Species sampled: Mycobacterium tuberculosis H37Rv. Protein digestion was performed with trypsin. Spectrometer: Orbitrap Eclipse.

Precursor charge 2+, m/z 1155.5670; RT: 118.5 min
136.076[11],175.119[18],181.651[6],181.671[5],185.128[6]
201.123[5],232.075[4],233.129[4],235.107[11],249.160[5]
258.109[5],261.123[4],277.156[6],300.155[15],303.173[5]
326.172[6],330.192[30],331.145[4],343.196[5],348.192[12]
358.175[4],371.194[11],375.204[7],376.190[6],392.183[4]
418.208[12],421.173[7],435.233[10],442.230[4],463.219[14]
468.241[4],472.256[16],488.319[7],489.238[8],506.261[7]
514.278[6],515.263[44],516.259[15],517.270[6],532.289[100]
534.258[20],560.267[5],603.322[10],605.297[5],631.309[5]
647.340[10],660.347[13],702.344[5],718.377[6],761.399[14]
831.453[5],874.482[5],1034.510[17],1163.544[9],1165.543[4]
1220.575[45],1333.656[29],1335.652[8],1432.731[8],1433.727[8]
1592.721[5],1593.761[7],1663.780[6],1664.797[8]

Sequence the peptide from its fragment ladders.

In neutral form, the 2+ precursor at m/z 1155.5670 has a mass of 2309.119 Da.

y-ion series, C-terminus onward, starting at 19.018 (water plus a proton):
y1 175.119: +156.101 = R
y3 435.233: +260.114 = perhaps L/I + M(+15.99), or P + Y (order unknown)
y4 532.289: +97.056 = P
y5 603.322: +71.033 = A
y6 660.347: +57.025 = G
y7 761.399: +101.052 = T
y8 874.482: +113.083 = L/I
y9 1034.510: +160.028 = C(+57.02)
y10 1163.544: +129.034 = E
y11 1220.575: +57.031 = G
y12 1333.656: +113.081 = L/I
y13 1432.731: +99.075 = V
y15 1663.780: +231.049 = perhaps A + C(+57.02) (order unknown)
Interval from the last y ion to the full peptide (MH+): 646.35 = a gap, left open

We read the b series from the N-terminus, starting from a proton (1.007):
b? 300.155: +299.148 = perhaps L/I + W (order unknown)
b? 463.219: +163.064 = Y
b? 534.258: +71.039 = A
b? 647.340: +113.082 = L/I
b? 718.377: +71.037 = A

From b 718.377, y 1432.731 and the neutral mass: 160.03 = C(+57.02)

Sequence with mass gaps: (299.148 Da)YALAC[Carbamidomethyl]VLGEC[Carbamidomethyl]LTGAP(260.114 Da)R. Each L may be isoleucine.

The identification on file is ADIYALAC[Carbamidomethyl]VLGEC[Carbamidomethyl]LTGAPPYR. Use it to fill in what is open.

ADI accounts for the 299.148 gap (calc. 299.148).
PY accounts for the 260.114 gap (calc. 260.116).
Calculated mass 2309.118 Da; observed 2309.119 Da.

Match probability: 99%
Annotation:
mz,ion
136.08,imm Y
175.12,y(1)
185.13,internal AL
232.08,internal AC[Carbamidomethyl]
233.13,internal PY-CO
235.11,internal YA
249.16,internal IY-CO
261.12,internal PY
277.16,internal IY
300.16,b(3)
331.15,internal AC[Carbamidomethyl]V
343.20,internal LTGA
348.19,internal IYA
358.18,internal PPY
392.18,internal DIY
418.21,y(3)-NH3
435.23,y(3)
463.22,b(4)
506.26,a(5)
514.28,y(4)-H2O
515.26,y(4)-NH3
532.29,y(4)
534.26,b(5)
603.32,y(5)
647.34,b(6)
660.35,y(6)
718.38,b(7)
761.40,y(7)
874.48,y(8)
1034.51,y(9)
1163.54,y(10)
1220.58,y(11)
1333.66,y(12)
1432.73,y(13)
1433.73,y(13) isotope
1663.78,y(15)